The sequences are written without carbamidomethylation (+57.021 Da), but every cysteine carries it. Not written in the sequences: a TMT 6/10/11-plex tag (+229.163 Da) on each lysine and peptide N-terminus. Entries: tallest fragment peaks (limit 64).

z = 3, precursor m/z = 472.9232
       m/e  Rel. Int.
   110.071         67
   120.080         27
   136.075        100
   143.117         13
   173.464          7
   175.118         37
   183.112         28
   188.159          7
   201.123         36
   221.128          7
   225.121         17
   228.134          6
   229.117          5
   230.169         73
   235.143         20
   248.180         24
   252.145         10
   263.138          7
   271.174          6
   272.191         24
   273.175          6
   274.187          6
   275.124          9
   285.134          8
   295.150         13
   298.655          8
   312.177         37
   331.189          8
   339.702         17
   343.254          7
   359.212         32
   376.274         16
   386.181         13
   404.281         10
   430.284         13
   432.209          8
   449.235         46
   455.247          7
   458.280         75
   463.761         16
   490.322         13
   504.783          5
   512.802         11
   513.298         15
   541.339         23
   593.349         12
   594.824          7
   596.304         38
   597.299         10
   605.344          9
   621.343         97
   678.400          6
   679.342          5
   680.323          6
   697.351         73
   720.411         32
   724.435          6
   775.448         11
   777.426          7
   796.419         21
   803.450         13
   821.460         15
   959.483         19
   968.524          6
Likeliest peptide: EVYVTFHHR (prob. 99%)
Formula: C63[13C]4H98N17[15N]O16
Theoretical neutral mass: 1415.7513 Da
Precursor error: -2.5 ppm
Explained intensity: 76%
Backbone bonds with an ion: 8 of 8
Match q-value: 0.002
Source protein: Glucoamylase (CTHT_0002240, G0RZA2)
Position in protein: 564-572
Taxon: Chaetomium thermophilum
Neutral mass: 1415.748 Da
Matched peaks: {"110.071": "immonium H", "120.080": "immonium F", "136.075": "immonium Y", "175.118": "y1", "183.112": "int VT-H2O", "201.123": "int VT", "225.121": "y3 2+", "230.169": "intact tag", "235.143": "int VY-CO", "263.138": "int VY", "275.124": "int HH", "285.134": "int FH", "295.150": "y2-NH3", "298.655": "y4 2+", "312.177": "y2", "359.212": "b1", "386.181": "int TFH", "430.284": "a2", "432.209": "y3-NH3", "449.235": "y3", "458.280": "b2", "593.349": "a3", "596.304": "y4", "621.343": "b3", "679.342": "y5-H2O", "680.323": "y5-NH3", "697.351": "y5", "720.411": "b4", "796.419": "y6", "803.450": "b5-H2O", "821.460": "b5", "959.483": "y7", "968.524": "b6"}

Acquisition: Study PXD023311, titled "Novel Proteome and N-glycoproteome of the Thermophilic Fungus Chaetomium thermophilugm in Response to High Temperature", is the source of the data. The sample was sourced from Thermochaetoides thermophila. The sample: strain: CGMCC 3.17990; material: mycelium; medium: CCM medium; time: 3 days growth; temperature: 30, 50 and 55 °C mixed in one TMT set; fraction: 10. The proteins underwent trypsin digestion. Instrument: Q Exactive Plus; fragmentation: HCD.